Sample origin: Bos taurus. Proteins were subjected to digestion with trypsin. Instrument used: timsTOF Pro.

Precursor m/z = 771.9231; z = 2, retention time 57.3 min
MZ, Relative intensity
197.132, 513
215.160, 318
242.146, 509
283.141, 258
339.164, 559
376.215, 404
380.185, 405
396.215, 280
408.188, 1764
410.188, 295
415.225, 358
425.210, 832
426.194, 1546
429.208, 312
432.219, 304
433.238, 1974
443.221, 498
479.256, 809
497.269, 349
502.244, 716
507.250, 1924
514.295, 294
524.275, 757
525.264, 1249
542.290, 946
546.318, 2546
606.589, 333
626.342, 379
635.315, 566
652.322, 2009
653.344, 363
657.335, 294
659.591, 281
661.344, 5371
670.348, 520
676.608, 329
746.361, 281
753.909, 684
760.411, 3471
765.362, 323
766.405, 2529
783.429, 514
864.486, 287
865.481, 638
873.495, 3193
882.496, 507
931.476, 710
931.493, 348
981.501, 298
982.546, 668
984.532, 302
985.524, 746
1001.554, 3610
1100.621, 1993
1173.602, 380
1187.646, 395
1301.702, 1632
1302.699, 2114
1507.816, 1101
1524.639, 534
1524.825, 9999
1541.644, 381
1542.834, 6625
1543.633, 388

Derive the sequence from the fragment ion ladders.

From precursor m/z 771.9231 and charge 2+, the neutral mass comes to 1541.832 Da.

y-ion ladder, read starting at the C-terminus, from H2O plus a proton (19.018):
y? 376.215: +357.197 = a stretch of undetermined residues
y? 433.238: +57.023 = G
y? 546.318: +113.080 = L/I
y? 661.344: +115.026 = D
y? 760.411: +99.067 = V
y? 873.495: +113.084 = L/I
y? 1001.554: +128.059 = Q
y? 1100.621: +99.067 = V
y? 1187.646: +87.025 = S
y? 1301.702: +114.056 = possibly N, or G + G
Delta (MH+ - last y): 241.14 = a gap (could be L/I + Q, in either order)

b ladder, read from the N-terminal end, beginning with a proton (1.007):
b2 242.146: +241.139 = a gap (could be L/I + Q, in either order)
b? 443.221: +201.075 = a gap (could be N + S, in either order)
b? 542.290: +99.069 = V
b? 670.348: +128.058 = Q
b? 783.429: +113.081 = L/I
b? 882.496: +99.067 = V

What the steps support is [241.139][114.056]SVQLVDLG[357.197]; they leave the rest open. Read L as L or I.

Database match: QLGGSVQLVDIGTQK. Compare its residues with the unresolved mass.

- QL: calculated 241.143, observed 241.139
- GG: calculated 114.043, observed 114.056
- TQK: calculated 357.201, observed 357.197
Its calculated mass is 1541.841 Da, and the precursor gives 1541.832.

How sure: near certain
Assigned peaks: 376.215 y3, 433.238 y4, 546.318 y5, 661.344 y6, 760.411 y7, 873.495 y8, 1001.554 y9, 1100.621 y10, 1187.646 y11, 1301.702 y13, 242.146 b2, 443.221 b5, 542.290 b6, 670.348 b7, 783.429 b8, 882.496 b9, 415.225 y4-H2O, 984.532 y9-NH3, 339.164 b4-NH3, 425.210 b5-H2O, 426.194 b5-NH3, 524.275 b6-H2O, 525.264 b6-NH3, 766.405 b8-NH3, 864.486 b9-H2O, 514.295 a6, 1542.834 precursor, 1302.699 y13 M+1